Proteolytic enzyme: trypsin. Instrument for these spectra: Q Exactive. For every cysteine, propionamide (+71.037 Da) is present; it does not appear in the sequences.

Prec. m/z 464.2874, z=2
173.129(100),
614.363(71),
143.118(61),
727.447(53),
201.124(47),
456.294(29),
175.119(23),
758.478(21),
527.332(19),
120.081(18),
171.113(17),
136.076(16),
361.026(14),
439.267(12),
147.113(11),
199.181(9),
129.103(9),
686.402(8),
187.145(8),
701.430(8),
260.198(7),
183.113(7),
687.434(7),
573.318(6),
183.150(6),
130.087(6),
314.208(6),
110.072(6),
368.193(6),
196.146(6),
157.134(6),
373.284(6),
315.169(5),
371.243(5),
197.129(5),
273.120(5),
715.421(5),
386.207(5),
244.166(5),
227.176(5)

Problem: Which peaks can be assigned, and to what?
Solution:
a2+	173.129
y1+	175.119
b2-H2O+	183.113
internal LL-CO	199.181
b2+	201.124
internal LL	227.176
b3+	314.208
y4-NH3+	439.267
y4+	456.294
y5+	527.332
y6+	614.363
y7+	727.447

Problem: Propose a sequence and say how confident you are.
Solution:
  SLLSAPALR: 0.99

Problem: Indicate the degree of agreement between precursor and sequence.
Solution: The mass error is +5.7 ppm, as the calculated m/z is 464.2847.